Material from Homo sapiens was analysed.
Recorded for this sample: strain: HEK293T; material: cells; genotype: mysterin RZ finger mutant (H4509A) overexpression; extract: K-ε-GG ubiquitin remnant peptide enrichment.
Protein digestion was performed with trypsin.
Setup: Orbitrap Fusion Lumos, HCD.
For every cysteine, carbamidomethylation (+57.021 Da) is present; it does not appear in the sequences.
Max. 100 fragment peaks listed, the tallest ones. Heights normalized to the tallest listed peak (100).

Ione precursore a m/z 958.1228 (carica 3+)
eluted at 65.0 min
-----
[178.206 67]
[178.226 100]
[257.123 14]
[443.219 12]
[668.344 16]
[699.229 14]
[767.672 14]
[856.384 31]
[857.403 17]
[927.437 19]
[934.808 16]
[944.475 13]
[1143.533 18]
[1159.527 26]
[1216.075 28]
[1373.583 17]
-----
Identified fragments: 668.344 (y6); 856.384 (y8); 927.437 (y9); 1373.583 (y13); 257.123 (b3); 443.219 (b5); 857.403 (b16-NH3++)
Possible sequences:
1) AGQSVIGLQMGTNK(+114.04)CASQAGMTAYGTR 60%